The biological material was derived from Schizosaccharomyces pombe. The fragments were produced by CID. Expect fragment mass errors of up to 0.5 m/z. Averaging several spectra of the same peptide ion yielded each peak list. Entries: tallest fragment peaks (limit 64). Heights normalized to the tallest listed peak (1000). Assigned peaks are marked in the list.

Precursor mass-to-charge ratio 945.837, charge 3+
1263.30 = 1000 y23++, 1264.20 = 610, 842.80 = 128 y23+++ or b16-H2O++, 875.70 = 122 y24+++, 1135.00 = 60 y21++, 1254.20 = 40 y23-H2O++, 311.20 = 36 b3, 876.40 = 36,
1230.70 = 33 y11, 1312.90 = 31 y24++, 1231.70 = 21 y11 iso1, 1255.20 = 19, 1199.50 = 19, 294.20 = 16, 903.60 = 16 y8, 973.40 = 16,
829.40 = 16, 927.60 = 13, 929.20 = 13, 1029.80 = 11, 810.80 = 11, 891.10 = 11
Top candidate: NPVPC[+57.0215]PLLGETEIGKPTEFKPEALAK
Reliability: 0.90
Could also be: none in contention
Elemental formula: C128H207N31O39S | Share of listed intensity explained: 65% | Backbone bonds with an ion: 5 of 25 | Protein match: Putative hydro-lyase C5H10.01 (SPAC5H10.01, Q09674) | Order not fixed by the main ion series: N1-P2, P4-C5, P6-K15, P16-E18, F19-K26